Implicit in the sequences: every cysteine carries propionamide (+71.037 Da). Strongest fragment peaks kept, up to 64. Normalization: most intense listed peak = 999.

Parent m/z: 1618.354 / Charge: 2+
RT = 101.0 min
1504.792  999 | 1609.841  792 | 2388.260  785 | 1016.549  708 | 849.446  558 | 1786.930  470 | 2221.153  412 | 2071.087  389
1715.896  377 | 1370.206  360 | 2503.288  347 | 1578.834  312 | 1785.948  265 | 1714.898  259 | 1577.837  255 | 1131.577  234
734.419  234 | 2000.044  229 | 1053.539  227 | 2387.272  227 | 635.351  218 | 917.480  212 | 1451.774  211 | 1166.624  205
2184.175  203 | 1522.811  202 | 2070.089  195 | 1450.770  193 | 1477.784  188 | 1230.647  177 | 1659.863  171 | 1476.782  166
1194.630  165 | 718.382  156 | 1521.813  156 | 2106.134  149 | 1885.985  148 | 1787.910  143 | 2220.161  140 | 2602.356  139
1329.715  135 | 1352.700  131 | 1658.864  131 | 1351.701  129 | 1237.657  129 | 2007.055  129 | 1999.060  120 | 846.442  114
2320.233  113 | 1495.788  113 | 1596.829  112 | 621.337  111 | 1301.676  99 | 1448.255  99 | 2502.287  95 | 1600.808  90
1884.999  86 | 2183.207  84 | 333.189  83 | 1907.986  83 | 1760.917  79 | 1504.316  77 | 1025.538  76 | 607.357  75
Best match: IDLGVHVDGFIANVAHTFVVDVAQGTQVTGR (prob. 0.99)
Modified residues: none; Monoisotopic mass: 3234.6786 Da; Explained intensity: 69%; Cleavages seen: 20 of 30; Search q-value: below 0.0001; Protein's organism: Homo sapiens
Peak labels: b15-NH3 at 1504.792; prec-NH3(2+) at 1609.841; y10 at 1016.549; b8 at 849.446; y20 iso1 at 2071.087; y16 iso1 at 1715.896; y15 iso1 at 1578.834; y17 at 1785.948; y16 at 1714.898; y15 at 1577.837; y11 at 1131.577; b7 at 734.419; b10 at 1053.539; y23 at 2387.272; b6 at 635.351; y9 at 917.480; b14 iso1 at 1451.774; b11 at 1166.624; b15 iso1 at 1522.811; y20 at 2070.089; b14 at 1450.770; y14 iso1 at 1477.784; y12 at 1230.647; b16 iso1 at 1659.863; y14 at 1476.782; y7 at 718.382; b15 at 1521.813; b21 at 2220.161; y13 at 1329.715; b13 iso1 at 1352.700; b16 at 1658.864; b13 at 1351.701; b12 at 1237.657; y19 at 1999.060; y8 at 846.442; y29-NH3(2+) at 1495.788; y24 at 2502.287; y18 at 1884.999; y3 at 333.189; y29(2+) at 1504.316; a10 at 1025.538; a6 at 607.357

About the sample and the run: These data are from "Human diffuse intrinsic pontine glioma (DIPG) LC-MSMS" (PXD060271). The sample was obtained from Homo sapiens. Proteins were subjected to digestion with trypsin. Note that the data were acquired on Q Exactive HF with HCD fragmentation.